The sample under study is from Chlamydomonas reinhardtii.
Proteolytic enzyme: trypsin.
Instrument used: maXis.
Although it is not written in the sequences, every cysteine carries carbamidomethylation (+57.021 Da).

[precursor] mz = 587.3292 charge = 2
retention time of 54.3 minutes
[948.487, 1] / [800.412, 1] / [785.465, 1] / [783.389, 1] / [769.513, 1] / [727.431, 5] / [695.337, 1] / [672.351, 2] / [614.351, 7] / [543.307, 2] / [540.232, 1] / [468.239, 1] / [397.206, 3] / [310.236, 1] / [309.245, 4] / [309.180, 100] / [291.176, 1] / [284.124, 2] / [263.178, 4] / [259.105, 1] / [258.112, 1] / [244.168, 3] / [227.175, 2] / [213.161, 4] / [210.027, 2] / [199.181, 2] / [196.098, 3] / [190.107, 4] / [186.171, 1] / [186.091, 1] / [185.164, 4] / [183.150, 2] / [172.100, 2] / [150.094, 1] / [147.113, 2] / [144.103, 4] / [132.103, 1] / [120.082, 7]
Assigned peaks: 120.082 (imm F); 244.168 (y2+); 672.351 (y6+); 543.307 (y5+); 199.181 (a2+); 227.175 (b2+); 147.113 (y1+); 783.389 (y7-NH3+); 800.412 (y7+)
Ranking:
1. ILFQEVAEPK [90%]
Modified residues: none | Formula: C55H88N12O16 | Calculated monoisotopic mass: 1172.6441 Da | Explained intensity: 12% | Species: Chlamydomonas reinhardtii | Residues the ladder does not order: V6-E8